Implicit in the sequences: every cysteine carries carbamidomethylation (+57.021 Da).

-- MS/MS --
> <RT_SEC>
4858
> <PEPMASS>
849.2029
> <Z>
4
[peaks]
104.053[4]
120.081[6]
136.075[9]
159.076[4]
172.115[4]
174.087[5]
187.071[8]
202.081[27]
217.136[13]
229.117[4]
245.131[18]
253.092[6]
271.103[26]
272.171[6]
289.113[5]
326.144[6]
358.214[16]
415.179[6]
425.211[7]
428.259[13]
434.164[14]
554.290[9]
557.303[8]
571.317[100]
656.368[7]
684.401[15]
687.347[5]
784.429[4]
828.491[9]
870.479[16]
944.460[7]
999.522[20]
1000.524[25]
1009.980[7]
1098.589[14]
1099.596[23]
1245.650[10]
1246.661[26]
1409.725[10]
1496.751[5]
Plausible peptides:
1) MLLLPSAADGRGTAITHALTSASTLCQVEPVGR 0.90
PTMs: only the fixed ones | Elemental formula: C144H245N43O47S2 | Monoisotopic mass: 3392.7544 Da | Cleavages seen: 7 of 32 | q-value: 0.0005 | Order taken from the database: M1-L2, L4-L25, P30-R33
Fragment matches:
428.259	y4+
557.303	y5+ +E
656.368	y6+ +V
784.429	y7+ +Q
944.460	y8+ +C
245.131	b2+ +ML
358.214	b3+ +L
217.136	a2+
104.053	imm. M
Probable co-eluting peptide: NSSYFVEWIPNNVK (2+, m/z 848.92): b2+ 202.081, b3+ 289.113, y5+ 571.317, y6+ 684.401, y7+ 870.479, y8+ 999.522, y9+ 1098.589

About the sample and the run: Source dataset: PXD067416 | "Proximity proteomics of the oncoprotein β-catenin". Sampled organism(s): Homo sapiens. Experimental condition: strain: HEK293T; material: cells, streptavidin pull-down of biotinylated proteins; treatment: biotin; dose: 500 µM biotin; time: 3 h biotin labelling; medium: DMEM with 10% fetal bovine serum. Digestion of the proteins employed trypsin. Spectra were recorded on LTQ Orbitrap Velos using HCD fragmentation.